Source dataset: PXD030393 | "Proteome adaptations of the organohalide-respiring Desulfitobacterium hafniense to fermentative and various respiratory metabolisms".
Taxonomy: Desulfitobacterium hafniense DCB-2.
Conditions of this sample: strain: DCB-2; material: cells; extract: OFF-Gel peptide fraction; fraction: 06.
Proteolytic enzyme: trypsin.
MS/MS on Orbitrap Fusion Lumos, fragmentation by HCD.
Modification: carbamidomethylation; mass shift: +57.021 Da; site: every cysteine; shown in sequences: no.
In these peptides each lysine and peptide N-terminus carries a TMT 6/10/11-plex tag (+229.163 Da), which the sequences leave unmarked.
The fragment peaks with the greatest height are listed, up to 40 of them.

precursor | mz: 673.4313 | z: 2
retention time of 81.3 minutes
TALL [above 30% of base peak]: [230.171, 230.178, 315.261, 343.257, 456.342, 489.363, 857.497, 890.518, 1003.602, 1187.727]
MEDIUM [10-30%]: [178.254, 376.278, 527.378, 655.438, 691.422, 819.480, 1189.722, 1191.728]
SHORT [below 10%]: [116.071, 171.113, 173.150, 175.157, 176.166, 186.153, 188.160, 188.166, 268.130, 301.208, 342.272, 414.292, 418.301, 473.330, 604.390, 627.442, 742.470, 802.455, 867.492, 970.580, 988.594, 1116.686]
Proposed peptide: IIAQSDLK (near certain)
Calculated monoisotopic mass: 1344.8382 Da; Mass error: +7.3 ppm; Matched intensity: 67%; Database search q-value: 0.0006; Species: Desulfitobacterium hafniense
Peak annotations: 376.28 = y1; 489.36 = y2; 604.39 = y3; 691.42 = y4; 819.48 = y5; 890.52 = y6; 1003.60 = y7; 343.26 = b1; 456.34 = b2; 527.38 = b3; 655.44 = b4; 742.47 = b5; 857.50 = b6; 970.58 = b7; 802.46 = y5-NH3; 315.26 = a1; 627.44 = a4; 230.17 = cleaved tag